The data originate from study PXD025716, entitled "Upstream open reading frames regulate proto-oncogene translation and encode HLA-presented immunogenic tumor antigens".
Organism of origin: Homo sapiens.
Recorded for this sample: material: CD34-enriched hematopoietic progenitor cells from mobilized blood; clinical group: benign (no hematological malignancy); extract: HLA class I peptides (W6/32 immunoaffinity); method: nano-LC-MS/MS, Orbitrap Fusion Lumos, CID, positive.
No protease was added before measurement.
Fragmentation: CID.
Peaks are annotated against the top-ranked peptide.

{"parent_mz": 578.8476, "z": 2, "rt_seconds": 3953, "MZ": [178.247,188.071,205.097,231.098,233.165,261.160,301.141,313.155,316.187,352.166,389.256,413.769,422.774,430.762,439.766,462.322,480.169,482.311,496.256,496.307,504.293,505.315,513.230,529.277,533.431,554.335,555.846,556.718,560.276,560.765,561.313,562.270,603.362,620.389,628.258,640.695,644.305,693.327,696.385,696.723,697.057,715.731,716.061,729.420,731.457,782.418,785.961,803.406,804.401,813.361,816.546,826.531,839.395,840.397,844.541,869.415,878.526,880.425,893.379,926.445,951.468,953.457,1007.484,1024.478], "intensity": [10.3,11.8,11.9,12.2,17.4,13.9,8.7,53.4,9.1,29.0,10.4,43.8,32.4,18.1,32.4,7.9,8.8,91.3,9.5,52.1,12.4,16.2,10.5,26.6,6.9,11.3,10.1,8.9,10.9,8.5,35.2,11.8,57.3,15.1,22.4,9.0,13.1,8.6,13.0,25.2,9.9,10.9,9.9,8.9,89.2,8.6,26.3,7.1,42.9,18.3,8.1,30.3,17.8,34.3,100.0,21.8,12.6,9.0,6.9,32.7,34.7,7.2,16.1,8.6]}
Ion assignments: y2 +FF = 313.155; y4 +KI = 554.335; b4 = 504.293; b5 +V = 603.362; b6 +K = 731.457; b7 +I = 844.541; b7^2 = 422.774; b8^2 +F = 496.307; b7-H2O = 826.531; b7-H2O^2 = 413.769; a7 = 816.546; internal KIF = 389.256
Peptide: SRIFVKIFF 99%
Intensity explained: 36%; Bonds covered: 5 of 8; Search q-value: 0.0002; Protein match: Pre-mRNA-splicing factor CWC22 homolog (CWC22, Q9HCG8); Protein's organism: Homo sapiens; Residues whose order the peaks leave open: S1-F4